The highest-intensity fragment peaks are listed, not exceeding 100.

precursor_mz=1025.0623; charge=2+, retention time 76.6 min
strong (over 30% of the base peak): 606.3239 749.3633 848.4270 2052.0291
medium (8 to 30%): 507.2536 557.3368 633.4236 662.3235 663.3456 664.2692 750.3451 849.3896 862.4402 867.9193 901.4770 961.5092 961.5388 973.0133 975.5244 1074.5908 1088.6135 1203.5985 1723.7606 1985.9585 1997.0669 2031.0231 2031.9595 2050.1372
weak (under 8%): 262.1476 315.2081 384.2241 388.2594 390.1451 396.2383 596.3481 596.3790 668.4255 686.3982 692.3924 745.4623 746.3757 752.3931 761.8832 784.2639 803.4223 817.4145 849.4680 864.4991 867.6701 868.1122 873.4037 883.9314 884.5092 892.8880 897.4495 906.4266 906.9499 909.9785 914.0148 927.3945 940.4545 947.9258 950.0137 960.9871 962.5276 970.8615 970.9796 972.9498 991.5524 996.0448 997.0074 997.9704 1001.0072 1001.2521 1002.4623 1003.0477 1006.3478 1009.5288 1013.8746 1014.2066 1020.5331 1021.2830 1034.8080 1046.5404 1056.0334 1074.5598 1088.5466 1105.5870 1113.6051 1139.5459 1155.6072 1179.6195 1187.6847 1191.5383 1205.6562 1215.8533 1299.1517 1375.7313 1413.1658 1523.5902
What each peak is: 749.36 y(7), 606.32 b(6), 848.43 y(8), 862.44 b(8), 975.52 b(9), 662.32 y(6), 1074.59 y(10), 1088.61 b(10), 961.51 y(9), 507.25 b(5), 1187.68 y(11), 262.15 y(2), 884.51 y(16)++
Potential peptides:
  (pyro)-QLGPQVQQIILVSPM(ox)GVSR [almost certain]
Modified residues: cyclisation to pyroglutamate on the N-terminus and oxidation on M15
Precursor mass error: +0.6 ppm
Bond coverage: 10 of 18
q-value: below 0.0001
From protein: General vesicular transport factor p115 (USO1, P41541)
Location: 152-170
Organism: Bos taurus
Precursor neutral mass: 2048.110 Da
Order taken from the database: Q1-G3, P4-Q5, P14-V17, S18-R19

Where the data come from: Species of origin: Bos taurus. Experimental condition: material: feces; setting: rewilded free-ranging herd, forest and coastal foraging; extract: microbial cell protein, in-gel tryptic digest. Cleavage enzyme: trypsin. The peptides were measured on timsTOF Pro.